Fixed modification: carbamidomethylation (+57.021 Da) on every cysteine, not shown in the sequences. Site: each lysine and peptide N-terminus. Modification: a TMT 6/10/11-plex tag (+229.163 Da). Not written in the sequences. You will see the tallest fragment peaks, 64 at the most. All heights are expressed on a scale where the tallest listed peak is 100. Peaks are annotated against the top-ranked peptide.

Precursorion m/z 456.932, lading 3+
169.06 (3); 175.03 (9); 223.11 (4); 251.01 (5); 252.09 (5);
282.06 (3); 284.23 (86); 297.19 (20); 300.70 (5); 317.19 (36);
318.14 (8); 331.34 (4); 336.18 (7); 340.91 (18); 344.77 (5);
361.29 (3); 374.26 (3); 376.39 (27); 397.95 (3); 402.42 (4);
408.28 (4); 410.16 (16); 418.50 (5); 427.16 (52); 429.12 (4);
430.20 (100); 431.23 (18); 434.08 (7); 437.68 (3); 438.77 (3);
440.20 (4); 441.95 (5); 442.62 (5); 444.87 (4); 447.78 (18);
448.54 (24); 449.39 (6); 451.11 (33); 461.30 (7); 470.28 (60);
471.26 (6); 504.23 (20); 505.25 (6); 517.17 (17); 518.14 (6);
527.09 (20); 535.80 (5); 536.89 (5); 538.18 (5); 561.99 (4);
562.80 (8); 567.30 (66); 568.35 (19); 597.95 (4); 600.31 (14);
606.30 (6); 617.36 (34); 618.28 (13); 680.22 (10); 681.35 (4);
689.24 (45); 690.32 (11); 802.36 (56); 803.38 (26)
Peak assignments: y1 (175.03), y3 (317.19), y4 (430.20), y5 (567.30), y5^2 (284.23), y6 (680.22), y6^2 (340.91), y7^2 (376.39), y8^2 (427.16), b3 (517.17), b5 (689.24), b6 (802.36), b7^2 (470.28), b8^2 (527.09), b9^2 (562.80), b10^2 (597.95), b4-H2O (600.31), parent-H2O^3 (451.11), y4 M+1 (431.23), b3 M+1 (518.14), y5 M+1 (568.35), y6 M+1 (681.35), b5 M+1 (690.32), b6 M+1 (803.38)
What it could be:
1. TGETALHLAAR [99%]
Calculated monoisotopic mass: 1367.7724 Da
Share of listed intensity explained: 71%
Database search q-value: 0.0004

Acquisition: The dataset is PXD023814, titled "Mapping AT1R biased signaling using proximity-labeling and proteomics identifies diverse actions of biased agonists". The material is from Homo sapiens. Experimental condition: material: cells (streptavidin-enriched proximity-labeled proteins); genotype: doxycycline-inducible AT1R-APEX overexpression; extract: biotin-streptavidin enrichment; method: TMT multiplexed labeling, Orbitrap. The sample was digested using trypsin. Tandem mass spectra were obtained by CID. The fragment scans are low resolution (about ±0.5 m/z).